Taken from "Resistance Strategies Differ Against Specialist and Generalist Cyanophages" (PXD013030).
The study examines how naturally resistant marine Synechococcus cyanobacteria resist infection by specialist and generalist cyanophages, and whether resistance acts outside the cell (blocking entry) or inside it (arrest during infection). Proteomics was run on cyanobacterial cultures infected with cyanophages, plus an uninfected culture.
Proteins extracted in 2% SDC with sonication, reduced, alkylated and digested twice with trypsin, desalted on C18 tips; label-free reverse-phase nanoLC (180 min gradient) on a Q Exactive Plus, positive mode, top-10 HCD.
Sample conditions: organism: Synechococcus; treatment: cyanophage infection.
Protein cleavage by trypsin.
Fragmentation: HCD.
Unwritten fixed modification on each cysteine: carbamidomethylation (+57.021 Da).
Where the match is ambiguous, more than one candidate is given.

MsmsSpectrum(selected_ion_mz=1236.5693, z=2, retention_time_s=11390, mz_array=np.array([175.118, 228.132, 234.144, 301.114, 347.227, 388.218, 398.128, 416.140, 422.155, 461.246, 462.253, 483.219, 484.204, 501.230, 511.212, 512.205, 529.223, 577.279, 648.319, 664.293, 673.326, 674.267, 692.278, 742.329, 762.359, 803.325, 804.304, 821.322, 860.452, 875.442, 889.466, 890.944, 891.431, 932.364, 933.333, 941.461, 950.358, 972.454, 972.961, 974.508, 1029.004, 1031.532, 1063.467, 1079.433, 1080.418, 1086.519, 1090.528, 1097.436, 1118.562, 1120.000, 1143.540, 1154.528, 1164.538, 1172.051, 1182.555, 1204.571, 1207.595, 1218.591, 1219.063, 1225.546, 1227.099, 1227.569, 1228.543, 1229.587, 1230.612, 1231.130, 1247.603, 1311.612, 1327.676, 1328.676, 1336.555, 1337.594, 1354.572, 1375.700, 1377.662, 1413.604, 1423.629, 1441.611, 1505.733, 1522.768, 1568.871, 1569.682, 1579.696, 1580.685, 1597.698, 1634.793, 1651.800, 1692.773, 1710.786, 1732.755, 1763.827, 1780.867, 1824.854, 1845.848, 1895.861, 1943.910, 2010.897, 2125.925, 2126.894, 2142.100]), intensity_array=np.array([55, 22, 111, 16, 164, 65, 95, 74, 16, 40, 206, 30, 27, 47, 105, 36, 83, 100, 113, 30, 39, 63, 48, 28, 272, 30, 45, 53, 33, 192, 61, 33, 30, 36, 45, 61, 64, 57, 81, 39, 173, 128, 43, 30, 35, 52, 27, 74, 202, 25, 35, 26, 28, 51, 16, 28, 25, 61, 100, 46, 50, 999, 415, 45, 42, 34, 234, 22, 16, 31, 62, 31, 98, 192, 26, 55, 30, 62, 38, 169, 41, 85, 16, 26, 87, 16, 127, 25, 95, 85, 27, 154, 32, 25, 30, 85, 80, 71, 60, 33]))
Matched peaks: {"y(2) +SK": 234.144, "y(3) +L": 347.227, "y(4) +D": 462.253, "y(5) +D": 577.279, "y(6) +A": 648.319, "y(7) +N": 762.359, "y(8) +I": 875.442, "y(9) +V": 974.508, "y(10) +G": 1031.532, "y(11) +S": 1118.562, "y(12) +E": 1247.603, "y(13) +K": 1375.700, "y(14) +F": 1522.768, "y(15) +E": 1651.800, "y(16) +E": 1780.867, "y(16)^2": 890.944, "y(17) +Y": 1943.910, "y(17)^2": 972.454, "y(18)^2 +L": 1029.004, "y(19)^2 +D": 1086.519, "y(20)^2 +N": 1143.540, "y(21)^2 +G": 1172.051, "b(3) +EGN": 301.114, "b(4) +D": 416.140, "b(5) +L": 529.223, "b(6) +Y": 692.278, "b(7) +E": 821.322, "b(8) +E": 950.358, "b(9) +F": 1097.436, "b(10) +K": 1225.546, "b(11) +E": 1354.572, "b(12) +S": 1441.611, "b(14) +GV": 1597.698, "b(15) +I": 1710.786, "b(17) +NA": 1895.861, "b(18) +D": 2010.897, "b(19) +D": 2125.925, "b(19)^2": 1063.467, "b(20)^2 +L": 1120.000, "y(12)-H2O": 1229.587, "y(14)-NH3": 1505.733, "y(15)-NH3": 1634.793, "y(16)-NH3": 1763.827, "b(4)-H2O": 398.128, "b(5)-H2O": 511.212, "b(5)-NH3": 512.205, "b(6)-H2O": 674.267, "b(7)-H2O": 803.325, "b(7)-NH3": 804.304, "b(8)-H2O": 932.364, "b(8)-NH3": 933.333, "b(9)-H2O": 1079.433, "b(9)-NH3": 1080.418, "b(11)-H2O": 1336.555, "b(14)-H2O": 1579.696, "b(14)-NH3": 1580.685, "b(15)-H2O": 1692.773, "b(21)-H2O^2": 1154.528, "a(5)": 501.230, "a(6)": 664.293, "a(12)": 1413.604, "parent-H2O^2": 1227.569, "internal-IN": 228.132, "internal-YEE": 422.155, "y(17)^2 M+1": 972.961}
What it could be:
#1 EGNDLYEEFKESGVINADDLSK: 0.99
Mods: none; Molecular formula: C106H162N26O42; Monoisotopic mass: 2471.1340 Da; Error: -4.0 ppm; Intensity explained: 77%; Cleavages seen: 20 of 21; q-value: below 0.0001